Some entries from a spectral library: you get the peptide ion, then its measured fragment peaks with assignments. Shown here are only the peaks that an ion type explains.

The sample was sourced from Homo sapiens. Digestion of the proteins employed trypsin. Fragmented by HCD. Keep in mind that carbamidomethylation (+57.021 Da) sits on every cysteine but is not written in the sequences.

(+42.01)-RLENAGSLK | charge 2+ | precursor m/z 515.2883
[129.1022, 50.4] [y(1)-H2O+]; [130.0861, 40.4] [y(1)-NH3+]; [147.1127, 92.4] [y(1)+]; [242.1862, 10.1] [y(2)-H2O+]; [260.1975, 29.1] [y(2)+]; [313.6686, 12.9] [b(5)++]; [333.6665, 4.2] [b(6)-NH3++]; [342.1773, 9.8] [b(6)++]; [347.2297, 12.9] [y(3)+]; [376.6862, 6.5] [b(7)-H2O++];
[404.2511, 11.2] [y(4)+]; [441.2477, 8.4] [b(3)+]; [475.2917, 5.8] [y(5)+]; [506.2797, 22.8] [precursor-H2O++]; [506.7803, 31.1] [precursor-NH3++]; [555.2883, 20.4] [b(4)+]; [589.3361, 7.6] [y(6)+]; [626.3304, 8.8] [b(5)+]; [683.3485, 46.3] [b(6)+]; [718.3825, 13.2] [y(7)+];
[752.3699, 26.5] [b(7)-H2O+]; [770.3784, 100.0] [b(7)+]; [831.4719, 11.3] [y(8)+]; [855.4700, 64.2] [a(8)+]; [883.4634, 62.2] [b(8)+]
ID confidence: confident